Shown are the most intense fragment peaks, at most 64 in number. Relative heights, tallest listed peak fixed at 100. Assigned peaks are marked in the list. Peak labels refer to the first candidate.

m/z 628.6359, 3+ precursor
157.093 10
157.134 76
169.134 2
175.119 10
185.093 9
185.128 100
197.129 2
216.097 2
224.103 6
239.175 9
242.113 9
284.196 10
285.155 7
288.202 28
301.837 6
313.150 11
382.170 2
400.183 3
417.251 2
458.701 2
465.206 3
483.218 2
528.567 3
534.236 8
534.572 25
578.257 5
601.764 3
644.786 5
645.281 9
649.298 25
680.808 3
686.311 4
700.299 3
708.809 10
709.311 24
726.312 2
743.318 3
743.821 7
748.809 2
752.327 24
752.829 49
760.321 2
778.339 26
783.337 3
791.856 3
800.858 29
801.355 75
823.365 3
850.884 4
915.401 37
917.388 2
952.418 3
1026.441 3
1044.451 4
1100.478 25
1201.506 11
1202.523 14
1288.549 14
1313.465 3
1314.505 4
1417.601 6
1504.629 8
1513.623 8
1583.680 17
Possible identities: not identified
Precursor neutral mass: 1882.886 Da

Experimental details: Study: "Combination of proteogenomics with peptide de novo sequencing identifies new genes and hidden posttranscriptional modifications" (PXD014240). The sample derives from Sordaria macrospora. Conditions of this sample: strain: R19027 (wild type); genotype: wild type; genome: PRJNA391581; material: mycelium; time: 7 days; medium: BMM liquid medium; method: trypsin digestion, pH 8. Protease for the digest: trypsin.